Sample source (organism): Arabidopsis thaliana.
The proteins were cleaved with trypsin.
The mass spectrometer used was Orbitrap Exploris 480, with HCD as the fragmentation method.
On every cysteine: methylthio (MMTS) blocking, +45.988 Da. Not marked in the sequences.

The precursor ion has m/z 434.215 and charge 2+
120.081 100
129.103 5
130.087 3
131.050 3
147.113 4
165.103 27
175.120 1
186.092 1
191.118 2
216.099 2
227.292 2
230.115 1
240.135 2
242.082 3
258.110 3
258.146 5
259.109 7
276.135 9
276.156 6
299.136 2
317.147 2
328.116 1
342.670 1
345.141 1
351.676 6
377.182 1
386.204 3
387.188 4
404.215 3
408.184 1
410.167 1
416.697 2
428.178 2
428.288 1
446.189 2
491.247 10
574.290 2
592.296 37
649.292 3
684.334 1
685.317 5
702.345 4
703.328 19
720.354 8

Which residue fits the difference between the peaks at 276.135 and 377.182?
Peak-to-peak difference 101.047; matches threonine (T), residue mass 101.048.

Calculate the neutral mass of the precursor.
(m/z − 1.00728) × 2 = 866.415 Da.

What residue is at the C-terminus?
That is lysine (K).

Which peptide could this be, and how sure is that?
FQTSQEK (confidence 0.99)

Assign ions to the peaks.
147.113 (y(1)) | 276.156 (y(2)) | 404.215 (y(3)) | 491.247 (y(4)) | 592.296 (y(5)) | 720.354 (y(6)) | 276.135 (b(2)) | 377.182 (b(3)) | 129.103 (y(1)-H2O) | 130.087 (y(1)-NH3) | 258.146 (y(2)-H2O) | 386.204 (y(3)-H2O) | 387.188 (y(3)-NH3) | 574.290 (y(5)-H2O) | 702.345 (y(6)-H2O) | 703.328 (y(6)-NH3) | 351.676 (y(6)-H2O++) | 259.109 (b(2)-NH3) | 216.099 (int SQ) | 230.115 (int QT) | 258.110 (int QE) | 299.136 (int QTS-H2O) | 317.147 (int QTS) | 345.141 (int SQE) | 446.189 (int TSQE) | 120.081 (immonium F)

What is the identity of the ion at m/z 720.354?
m/z 720.354 corresponds to y(6), i.e. the last 6 residues (QTSQEK), charge 1+.

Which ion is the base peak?
m/z 120.081 is immonium F: the immonium ion of phenylalanine.